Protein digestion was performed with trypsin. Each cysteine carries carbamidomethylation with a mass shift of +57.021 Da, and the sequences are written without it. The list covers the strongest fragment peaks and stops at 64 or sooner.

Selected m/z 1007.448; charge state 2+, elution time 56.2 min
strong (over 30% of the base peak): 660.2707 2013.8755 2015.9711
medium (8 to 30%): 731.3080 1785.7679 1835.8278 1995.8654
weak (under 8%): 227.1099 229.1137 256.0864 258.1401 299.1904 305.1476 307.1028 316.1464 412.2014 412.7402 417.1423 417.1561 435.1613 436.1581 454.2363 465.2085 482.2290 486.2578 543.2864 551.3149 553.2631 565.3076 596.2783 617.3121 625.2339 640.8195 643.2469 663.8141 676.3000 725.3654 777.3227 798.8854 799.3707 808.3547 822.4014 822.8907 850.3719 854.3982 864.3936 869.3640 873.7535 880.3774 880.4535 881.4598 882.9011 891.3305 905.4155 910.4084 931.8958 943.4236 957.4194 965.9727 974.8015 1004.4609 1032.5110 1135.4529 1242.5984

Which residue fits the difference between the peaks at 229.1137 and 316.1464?
Taking the difference yields 87.0327, in agreement with serine (S), residue mass 87.0320.

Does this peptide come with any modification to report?
Nope.

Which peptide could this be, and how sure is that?
DISGLTHGVGWCAPQQGAC - firm, 99%

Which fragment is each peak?
229.1137 → b2
258.1401 → int. ISG
307.1028 → y3
316.1464 → b3
435.1613 → y4
482.2290 → int. PQQGA
486.2578 → b5
553.2631 → b11-H2O(2+)
643.2469 → y6-NH3
660.2707 → y6
731.3080 → y7
854.3982 → b16(2+)
880.4535 → b9
882.9011 → b17(2+)
891.3305 → y8
1785.7679 → y17
1835.8278 → b18
2013.8755 → p

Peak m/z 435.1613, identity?
Assignment for m/z 435.1613: y4, i.e. the last 4 residues (QGAC), charge 1+.